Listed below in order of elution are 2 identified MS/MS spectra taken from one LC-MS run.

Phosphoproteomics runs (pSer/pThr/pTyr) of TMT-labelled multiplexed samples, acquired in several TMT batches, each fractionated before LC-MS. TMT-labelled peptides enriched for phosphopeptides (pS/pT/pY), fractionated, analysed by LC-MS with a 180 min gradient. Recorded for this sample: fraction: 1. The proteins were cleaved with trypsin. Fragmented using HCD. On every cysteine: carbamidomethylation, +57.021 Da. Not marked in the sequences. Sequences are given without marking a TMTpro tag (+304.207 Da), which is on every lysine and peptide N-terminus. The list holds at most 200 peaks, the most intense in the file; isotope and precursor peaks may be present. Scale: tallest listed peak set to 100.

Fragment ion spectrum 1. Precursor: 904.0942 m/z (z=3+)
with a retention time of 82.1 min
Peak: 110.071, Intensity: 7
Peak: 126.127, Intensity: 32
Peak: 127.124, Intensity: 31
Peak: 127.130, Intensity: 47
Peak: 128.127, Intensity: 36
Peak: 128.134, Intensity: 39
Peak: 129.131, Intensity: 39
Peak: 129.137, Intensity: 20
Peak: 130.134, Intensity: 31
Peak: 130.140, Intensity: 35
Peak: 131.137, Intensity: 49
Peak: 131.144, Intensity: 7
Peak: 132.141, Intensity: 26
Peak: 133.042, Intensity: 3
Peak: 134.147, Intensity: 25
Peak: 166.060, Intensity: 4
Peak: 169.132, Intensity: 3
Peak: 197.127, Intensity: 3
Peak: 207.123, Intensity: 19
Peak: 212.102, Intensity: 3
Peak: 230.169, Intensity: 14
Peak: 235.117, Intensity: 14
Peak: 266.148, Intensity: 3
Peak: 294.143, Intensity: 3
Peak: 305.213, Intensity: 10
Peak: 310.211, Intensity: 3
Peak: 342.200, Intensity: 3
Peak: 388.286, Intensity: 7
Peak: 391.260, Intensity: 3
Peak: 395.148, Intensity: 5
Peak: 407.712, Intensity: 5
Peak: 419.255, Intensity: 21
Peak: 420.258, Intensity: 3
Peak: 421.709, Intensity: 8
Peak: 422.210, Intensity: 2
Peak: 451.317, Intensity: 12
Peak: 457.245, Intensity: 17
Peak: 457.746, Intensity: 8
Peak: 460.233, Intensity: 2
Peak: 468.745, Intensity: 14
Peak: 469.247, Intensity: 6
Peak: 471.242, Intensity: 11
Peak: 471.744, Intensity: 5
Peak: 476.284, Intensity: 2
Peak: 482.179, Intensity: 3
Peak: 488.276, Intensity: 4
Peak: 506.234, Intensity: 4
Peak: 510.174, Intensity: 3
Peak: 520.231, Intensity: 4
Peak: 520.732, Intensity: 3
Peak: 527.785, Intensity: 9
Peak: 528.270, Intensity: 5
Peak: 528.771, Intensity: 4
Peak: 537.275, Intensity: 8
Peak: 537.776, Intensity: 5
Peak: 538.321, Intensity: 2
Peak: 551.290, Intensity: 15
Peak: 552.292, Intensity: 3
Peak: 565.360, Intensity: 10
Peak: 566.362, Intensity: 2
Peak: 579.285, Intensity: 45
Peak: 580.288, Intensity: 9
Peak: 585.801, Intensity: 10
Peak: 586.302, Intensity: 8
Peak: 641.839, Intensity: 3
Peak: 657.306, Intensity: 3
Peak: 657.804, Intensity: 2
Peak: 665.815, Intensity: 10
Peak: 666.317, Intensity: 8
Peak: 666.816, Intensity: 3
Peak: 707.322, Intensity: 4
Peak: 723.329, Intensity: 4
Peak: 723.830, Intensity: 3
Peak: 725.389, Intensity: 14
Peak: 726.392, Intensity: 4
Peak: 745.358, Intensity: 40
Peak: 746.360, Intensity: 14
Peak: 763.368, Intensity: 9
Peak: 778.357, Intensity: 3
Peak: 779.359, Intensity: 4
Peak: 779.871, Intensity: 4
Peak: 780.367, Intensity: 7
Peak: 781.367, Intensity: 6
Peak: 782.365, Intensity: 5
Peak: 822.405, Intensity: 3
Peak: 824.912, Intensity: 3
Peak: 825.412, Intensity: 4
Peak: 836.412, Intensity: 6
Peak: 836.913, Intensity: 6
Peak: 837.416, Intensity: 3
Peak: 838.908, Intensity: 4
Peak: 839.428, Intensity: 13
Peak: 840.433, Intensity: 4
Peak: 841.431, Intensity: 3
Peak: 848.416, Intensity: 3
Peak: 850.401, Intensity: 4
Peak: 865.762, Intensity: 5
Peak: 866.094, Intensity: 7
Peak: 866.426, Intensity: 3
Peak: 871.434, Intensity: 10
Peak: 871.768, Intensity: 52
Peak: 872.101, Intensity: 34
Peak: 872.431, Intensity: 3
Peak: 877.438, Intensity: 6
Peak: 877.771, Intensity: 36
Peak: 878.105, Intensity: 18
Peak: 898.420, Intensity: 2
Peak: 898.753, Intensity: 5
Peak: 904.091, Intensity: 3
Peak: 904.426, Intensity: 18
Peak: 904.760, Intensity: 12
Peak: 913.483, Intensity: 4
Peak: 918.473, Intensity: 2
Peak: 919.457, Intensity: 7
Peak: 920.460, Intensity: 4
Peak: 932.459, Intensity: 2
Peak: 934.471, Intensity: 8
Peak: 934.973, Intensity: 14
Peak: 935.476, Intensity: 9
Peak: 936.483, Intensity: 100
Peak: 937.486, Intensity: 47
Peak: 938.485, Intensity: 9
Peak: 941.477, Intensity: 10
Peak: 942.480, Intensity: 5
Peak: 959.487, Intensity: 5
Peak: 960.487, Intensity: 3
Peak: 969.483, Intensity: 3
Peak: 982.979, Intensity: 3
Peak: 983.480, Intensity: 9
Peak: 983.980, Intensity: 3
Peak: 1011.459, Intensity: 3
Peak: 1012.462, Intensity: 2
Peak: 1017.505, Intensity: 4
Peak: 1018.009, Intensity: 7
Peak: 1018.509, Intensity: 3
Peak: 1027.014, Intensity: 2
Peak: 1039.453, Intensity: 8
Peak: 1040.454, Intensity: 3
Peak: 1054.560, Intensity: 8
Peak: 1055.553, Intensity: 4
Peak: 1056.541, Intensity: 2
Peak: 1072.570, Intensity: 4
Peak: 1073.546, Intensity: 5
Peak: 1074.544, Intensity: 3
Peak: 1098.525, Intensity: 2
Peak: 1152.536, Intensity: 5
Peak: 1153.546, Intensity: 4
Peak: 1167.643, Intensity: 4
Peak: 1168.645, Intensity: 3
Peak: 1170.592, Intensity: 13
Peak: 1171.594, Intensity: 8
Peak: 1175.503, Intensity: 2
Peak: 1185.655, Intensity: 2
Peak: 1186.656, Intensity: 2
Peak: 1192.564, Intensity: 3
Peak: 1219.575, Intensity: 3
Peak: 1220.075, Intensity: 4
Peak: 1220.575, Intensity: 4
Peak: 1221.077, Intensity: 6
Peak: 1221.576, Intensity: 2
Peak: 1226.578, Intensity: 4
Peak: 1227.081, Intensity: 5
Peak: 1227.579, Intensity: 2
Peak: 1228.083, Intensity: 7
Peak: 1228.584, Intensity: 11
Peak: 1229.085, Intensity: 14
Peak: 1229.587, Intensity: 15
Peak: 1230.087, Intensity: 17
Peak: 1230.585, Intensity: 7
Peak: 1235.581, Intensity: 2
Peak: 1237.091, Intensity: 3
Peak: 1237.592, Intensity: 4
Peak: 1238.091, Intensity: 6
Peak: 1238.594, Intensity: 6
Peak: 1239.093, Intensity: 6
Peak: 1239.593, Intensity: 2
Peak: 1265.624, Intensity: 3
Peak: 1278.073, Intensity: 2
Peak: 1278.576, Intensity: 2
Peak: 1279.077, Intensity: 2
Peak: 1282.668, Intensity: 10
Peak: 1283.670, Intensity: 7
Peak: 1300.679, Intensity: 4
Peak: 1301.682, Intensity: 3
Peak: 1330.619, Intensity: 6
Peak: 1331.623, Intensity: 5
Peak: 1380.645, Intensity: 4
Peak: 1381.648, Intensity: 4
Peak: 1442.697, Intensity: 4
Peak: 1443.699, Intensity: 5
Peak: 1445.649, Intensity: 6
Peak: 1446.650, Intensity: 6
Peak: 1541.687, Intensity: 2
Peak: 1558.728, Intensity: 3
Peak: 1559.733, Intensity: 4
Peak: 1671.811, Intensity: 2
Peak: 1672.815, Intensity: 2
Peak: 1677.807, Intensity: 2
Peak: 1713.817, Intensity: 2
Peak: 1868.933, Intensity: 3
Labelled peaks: 451.317 y1 | 565.360 y2 | 725.389 y3 | 839.428 y4 | 936.483 y5 | 468.745 y5++ | 1073.546 y6 | 537.275 y6++ | 1170.592 y7 | 585.801 y7++ | 1330.619 y8 | 665.815 y8++ | 1445.649 y9 | 723.329 y9++ | 1558.728 y10 | 779.871 y10++ | 1671.811 y11 | 836.412 y11++ | 934.471 y13++ | 419.255 b1 | 579.285 b2 | 1039.453 b6 | 1152.536 b7 | 1265.624 b8 | 1380.645 b9 | 822.405 y4-NH3 | 919.457 y5-NH3 | 460.233 y5-NH3++ | 657.306 y8-NH3++ | 877.438 y12-NH3++ | 1017.505 y15-H3PO4++ | 745.358 b4-H3PO4 | 941.477 b6-H3PO4 | 1054.560 b7-H3PO4 | 1167.643 b8-H3PO4 | 1282.668 b9-H3PO4 | 1442.697 b10-H3PO4 | 838.908 b12-H3PO4++ | 391.260 a1 | 551.290 a2 | 1011.459 a6 | 871.434 prec-H3PO4+++ | 898.420 prec-NH3+++ | 904.091 prec+++ | 169.132 internal PV-CO | 197.127 internal PV | 207.123 internal PH-CO | 212.102 internal PN | 235.117 internal PH | 310.211 internal PVL | 342.200 internal LID | 395.148 internal CPH | 510.174 internal DCPH | 538.321 internal PVLID | 110.071 H immonium | 133.042 C(cam) immonium | 305.213 intact tag | 126.127 reporter | 127.124 reporter | 127.130 reporter | 128.127 reporter | 128.134 reporter | 129.131 reporter | 129.137 reporter | 130.134 reporter | 130.140 reporter | 131.137 reporter | 131.144 reporter | 132.141 reporter | 134.147 reporter | 420.258 b1 isotope | 469.247 y5++ isotope | 537.776 y6++ isotope | 552.292 a2 isotope | 566.362 y2 isotope | 580.288 b2 isotope | 586.302 y7++ isotope | 657.804 y8-NH3++ isotope | 666.317 y8++ isotope | 666.816 y8++ 2nd isotope | 723.830 y9++ isotope | 726.392 y3 isotope | 746.360 b4-H3PO4 isotope | 780.367 y10++ isotope | 836.913 y11++ isotope | 837.416 y11++ 2nd isotope | 840.433 y4 isotope | 841.431 y4 2nd isotope | 898.753 prec-NH3+++ isotope | 920.460 y5-NH3 isotope | 934.973 y13++ isotope | 935.476 y13++ 2nd isotope | 937.486 y5 isotope | 938.485 y5 2nd isotope | 942.480 b6-H3PO4 isotope | 1012.462 a6 isotope | 1018.009 y15-H3PO4++ isotope | 1018.509 y15-H3PO4++ 2nd isotope | 1040.454 b6 isotope | 1074.544 y6 isotope | 1153.546 b7 isotope | 1168.645 b8-H3PO4 isotope | 1171.594 y7 isotope | 1283.670 b9-H3PO4 isotope | 1331.623 y8 isotope | 1381.648 b9 isotope | 1443.699 b10-H3PO4 isotope | 1446.650 y9 isotope | 1559.733 y10 isotope | 1672.815 y11 isotope
Candidate peptides: {"NCPS(ph)PVLIDCPHPNCNK": 0.99}
Observed mass: 2709.261 Da
Order not fixed by the main ion series: P3-S4, P5-V6

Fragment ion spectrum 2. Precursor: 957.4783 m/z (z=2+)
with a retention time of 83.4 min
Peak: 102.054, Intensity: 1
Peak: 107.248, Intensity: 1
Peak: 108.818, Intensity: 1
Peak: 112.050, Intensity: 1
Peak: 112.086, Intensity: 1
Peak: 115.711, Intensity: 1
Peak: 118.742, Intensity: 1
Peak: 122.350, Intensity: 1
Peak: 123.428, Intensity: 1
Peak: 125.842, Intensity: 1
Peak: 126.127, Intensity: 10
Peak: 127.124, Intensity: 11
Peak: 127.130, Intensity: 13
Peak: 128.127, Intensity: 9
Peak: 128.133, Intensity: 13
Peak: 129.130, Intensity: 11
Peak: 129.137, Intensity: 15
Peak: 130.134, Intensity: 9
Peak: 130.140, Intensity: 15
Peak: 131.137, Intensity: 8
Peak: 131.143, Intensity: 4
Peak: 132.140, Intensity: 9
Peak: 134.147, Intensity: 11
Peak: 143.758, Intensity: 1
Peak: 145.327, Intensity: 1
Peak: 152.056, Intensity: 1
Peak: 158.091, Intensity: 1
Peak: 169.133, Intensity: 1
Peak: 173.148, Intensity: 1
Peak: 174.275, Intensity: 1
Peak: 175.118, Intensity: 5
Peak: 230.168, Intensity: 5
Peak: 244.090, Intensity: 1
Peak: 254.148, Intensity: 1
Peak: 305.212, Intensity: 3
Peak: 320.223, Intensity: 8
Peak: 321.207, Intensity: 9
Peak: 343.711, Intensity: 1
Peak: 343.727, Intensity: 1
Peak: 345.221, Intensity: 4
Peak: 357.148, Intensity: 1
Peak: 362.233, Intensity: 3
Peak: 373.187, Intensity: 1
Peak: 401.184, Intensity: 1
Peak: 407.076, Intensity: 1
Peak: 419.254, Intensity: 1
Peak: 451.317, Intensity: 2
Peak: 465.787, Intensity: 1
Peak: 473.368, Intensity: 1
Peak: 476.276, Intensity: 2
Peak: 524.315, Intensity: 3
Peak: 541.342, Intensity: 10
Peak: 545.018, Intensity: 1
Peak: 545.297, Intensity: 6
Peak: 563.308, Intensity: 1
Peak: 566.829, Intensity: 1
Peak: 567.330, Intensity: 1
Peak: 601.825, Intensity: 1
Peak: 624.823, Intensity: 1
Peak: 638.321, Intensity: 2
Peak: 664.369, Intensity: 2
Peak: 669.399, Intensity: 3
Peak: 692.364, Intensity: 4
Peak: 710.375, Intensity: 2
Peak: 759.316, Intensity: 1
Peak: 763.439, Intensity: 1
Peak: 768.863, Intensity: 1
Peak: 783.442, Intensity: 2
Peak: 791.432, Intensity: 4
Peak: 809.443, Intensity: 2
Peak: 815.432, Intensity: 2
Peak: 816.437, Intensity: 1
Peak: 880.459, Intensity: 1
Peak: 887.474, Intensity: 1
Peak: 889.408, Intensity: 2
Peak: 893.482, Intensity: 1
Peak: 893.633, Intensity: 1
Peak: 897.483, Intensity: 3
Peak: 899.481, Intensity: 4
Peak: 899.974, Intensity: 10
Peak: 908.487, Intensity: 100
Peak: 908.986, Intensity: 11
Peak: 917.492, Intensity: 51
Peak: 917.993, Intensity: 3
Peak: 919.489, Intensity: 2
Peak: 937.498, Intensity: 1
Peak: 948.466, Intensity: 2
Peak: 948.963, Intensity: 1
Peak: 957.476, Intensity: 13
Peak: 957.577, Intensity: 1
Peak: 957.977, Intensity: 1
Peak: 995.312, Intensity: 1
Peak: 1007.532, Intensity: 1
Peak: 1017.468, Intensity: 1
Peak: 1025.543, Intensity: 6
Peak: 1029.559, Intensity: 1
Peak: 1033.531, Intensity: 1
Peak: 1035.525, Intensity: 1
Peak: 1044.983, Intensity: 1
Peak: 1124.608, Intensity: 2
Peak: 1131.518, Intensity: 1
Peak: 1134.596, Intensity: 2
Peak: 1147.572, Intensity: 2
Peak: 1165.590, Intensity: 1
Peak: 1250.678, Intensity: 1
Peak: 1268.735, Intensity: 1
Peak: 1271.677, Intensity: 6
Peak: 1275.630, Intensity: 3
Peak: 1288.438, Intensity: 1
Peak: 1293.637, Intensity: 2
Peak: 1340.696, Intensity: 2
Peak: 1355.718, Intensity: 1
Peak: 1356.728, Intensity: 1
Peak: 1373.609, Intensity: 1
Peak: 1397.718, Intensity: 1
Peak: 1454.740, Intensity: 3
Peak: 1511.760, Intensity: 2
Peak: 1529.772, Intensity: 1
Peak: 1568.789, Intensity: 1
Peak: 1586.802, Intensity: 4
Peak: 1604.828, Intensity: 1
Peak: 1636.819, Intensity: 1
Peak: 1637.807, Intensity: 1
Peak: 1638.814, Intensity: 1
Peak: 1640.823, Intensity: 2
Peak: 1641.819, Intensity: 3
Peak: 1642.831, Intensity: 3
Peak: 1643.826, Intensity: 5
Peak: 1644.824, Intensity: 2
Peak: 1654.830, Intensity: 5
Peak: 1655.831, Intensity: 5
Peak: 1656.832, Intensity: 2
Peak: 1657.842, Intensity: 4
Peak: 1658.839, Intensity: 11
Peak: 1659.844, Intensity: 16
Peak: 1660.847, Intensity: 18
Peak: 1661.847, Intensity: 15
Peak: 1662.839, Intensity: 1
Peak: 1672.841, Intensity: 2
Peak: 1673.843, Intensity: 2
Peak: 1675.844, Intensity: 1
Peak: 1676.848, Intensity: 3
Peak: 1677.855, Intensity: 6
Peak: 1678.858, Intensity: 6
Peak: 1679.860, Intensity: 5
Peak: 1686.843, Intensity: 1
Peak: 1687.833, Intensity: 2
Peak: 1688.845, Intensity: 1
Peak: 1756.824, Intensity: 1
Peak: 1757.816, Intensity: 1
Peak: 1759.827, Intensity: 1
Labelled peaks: 175.118 y1 | 345.221 y3 | 541.342 y5 | 669.399 y6 | 783.442 y7 | 897.483 y8 | 1025.543 y9 | 1124.608 y10 | 1271.677 y11 | 362.233 b1 | 419.254 b2 | 476.276 b3 | 889.408 b6 | 1017.468 b7 | 1131.518 b8 | 1373.609 b10 | 158.091 y1-NH3 | 524.315 y5-NH3 | 880.459 y8-NH3 | 1340.696 y12-H3PO4 | 1397.718 y13-H3PO4 | 1454.740 y14-H3PO4 | 545.297 b4-H3PO4 | 692.364 b5-H3PO4 | 791.432 b6-H3PO4 | 919.489 b7-H3PO4 | 1033.531 b8-H3PO4 | 1147.572 b9-H3PO4 | 1275.630 b10-H3PO4 | 908.487 prec-H3PO4++ | 948.466 prec-H2O++ | 957.476 prec++ | 254.148 internal PVG | 357.148 internal QNN | 112.086 R-NH3 immonium | 305.212 intact tag | 126.127 reporter | 127.124 reporter | 127.130 reporter | 128.127 reporter | 128.133 reporter | 129.130 reporter | 129.137 reporter | 130.134 reporter | 130.140 reporter | 131.137 reporter | 131.143 reporter | 132.140 reporter | 134.147 reporter | 908.986 prec-H3PO4++ isotope | 948.963 prec-H2O++ isotope | 957.977 prec++ isotope
Candidate peptides: {"GGGS(ph)FVQNNQPVGLR": 0.98}
Observed mass: 1912.942 Da
Order not fixed by the main ion series: P11-V12, G13-L14